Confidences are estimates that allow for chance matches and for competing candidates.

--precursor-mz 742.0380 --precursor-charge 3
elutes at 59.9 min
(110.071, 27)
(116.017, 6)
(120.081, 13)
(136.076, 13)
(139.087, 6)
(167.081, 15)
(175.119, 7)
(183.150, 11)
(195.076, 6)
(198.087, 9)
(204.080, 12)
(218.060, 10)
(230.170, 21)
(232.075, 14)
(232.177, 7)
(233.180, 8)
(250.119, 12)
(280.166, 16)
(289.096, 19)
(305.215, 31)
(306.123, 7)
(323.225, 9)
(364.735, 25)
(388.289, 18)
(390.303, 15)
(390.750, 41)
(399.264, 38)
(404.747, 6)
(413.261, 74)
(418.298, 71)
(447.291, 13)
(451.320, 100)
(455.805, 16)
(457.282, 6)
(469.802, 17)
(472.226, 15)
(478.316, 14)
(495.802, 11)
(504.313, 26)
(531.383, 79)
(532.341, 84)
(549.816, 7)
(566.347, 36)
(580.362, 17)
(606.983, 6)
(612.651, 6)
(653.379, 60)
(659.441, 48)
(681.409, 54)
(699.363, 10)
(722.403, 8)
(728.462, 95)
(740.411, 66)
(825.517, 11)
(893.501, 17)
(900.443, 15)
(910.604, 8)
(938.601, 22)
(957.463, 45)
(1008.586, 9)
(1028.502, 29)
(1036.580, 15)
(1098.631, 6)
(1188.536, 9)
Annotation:
y1: 451.32
y2: 566.35
y3: 653.38
y4: 740.41
y5: 900.44
y6: 957.46
y7: 1028.50
y8: 1188.54
b1: 418.30
b2: 531.38
b3: 659.44
b6: 1036.58
y4-H2O: 722.40
b4-H3PO4: 728.46
b5-H3PO4: 825.52
b6-H3PO4: 938.60
b7-H3PO4: 1098.63
a1: 390.30
a6: 1008.59
int. C[Carbamidomethyl]A-CO: 204.08
int. GC[Carbamidomethyl]: 218.06
int. C[Carbamidomethyl]A: 232.08
int. C[Carbamidomethyl]AG: 289.10
intact tag: 305.22
ID: [TMTpro]-LLQS[Phospho]PLC[Carbamidomethyl]AGC[Carbamidomethyl]SSDK[TMTpro]
Confidence: 99%
PTMs: a TMTpro tag on the N-terminus, phosphorylation on S4, carbamidomethylation on C7, carbamidomethylation on C10 and a TMTpro tag on K14
Chemical formula: C78[13C]14H157N20[15N]4O32PS2
Intensity explained: 53%
Backbone bonds with an ion: 11 of 13
From protein: Anaphase-promoting complex subunit 2 (ANAPC2, Q9UJX6)

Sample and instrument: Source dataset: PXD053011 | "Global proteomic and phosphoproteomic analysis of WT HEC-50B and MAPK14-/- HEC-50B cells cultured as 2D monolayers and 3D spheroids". The biological material was derived from Homo sapiens. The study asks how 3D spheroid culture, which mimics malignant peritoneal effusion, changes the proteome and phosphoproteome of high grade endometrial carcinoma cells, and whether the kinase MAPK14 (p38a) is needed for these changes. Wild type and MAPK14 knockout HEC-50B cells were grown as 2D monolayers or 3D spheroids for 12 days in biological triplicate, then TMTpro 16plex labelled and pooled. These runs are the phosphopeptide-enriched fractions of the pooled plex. Conditions of this sample: strain: HEC-50B; material: cells; time: 12 days culture; extract: phosphopeptides (Fe-NTA enrichment); mixed conditions: wild type and MAPK14 knockout, 2D monolayer and 3D spheroid; fraction: 1. Protease: trypsin. Which instrument and fragmentation? Orbitrap Exploris 480 and HCD.